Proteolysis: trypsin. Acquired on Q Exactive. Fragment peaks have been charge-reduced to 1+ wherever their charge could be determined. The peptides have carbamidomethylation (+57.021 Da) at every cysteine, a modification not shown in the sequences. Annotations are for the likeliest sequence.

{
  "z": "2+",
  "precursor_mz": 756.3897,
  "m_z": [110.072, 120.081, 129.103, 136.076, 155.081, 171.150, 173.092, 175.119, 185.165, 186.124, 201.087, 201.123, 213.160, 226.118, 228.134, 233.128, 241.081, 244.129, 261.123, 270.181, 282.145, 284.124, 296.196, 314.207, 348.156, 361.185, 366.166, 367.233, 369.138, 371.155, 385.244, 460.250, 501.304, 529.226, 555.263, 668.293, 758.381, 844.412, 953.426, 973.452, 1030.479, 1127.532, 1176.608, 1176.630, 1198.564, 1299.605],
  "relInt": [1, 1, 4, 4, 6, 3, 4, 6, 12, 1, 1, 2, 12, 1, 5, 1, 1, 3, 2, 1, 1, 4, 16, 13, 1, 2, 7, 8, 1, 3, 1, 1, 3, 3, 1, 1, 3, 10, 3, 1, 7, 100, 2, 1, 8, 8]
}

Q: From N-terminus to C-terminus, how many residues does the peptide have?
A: Residues: 15.

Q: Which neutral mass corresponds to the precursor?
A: 1510.765 Da, the result of (m/z minus 1.00728) times 2.

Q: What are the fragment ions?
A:
- y11, 1127.532
- b3-H2O, 296.196
- b3, 314.207
- b2, 213.160
- a2, 185.165
- y8, 844.412
- y12, 1198.564
- b4-H2O, 367.233
- y13, 1299.605
- y10, 1030.479
- y1, 175.119
- int(PG), 155.081
- int(PGE), 284.124
- int(TA), 173.092
- int(PGES), 371.155
- int(VT), 201.123
- y3, 361.185
- y4, 460.250
- y9, 973.452
- y11-H2O(2+), 555.263
- int(AE), 201.087
- b4, 385.244
- int(APG), 226.118

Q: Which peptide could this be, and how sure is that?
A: LVTAPGESPAEVADR (prob. 99%)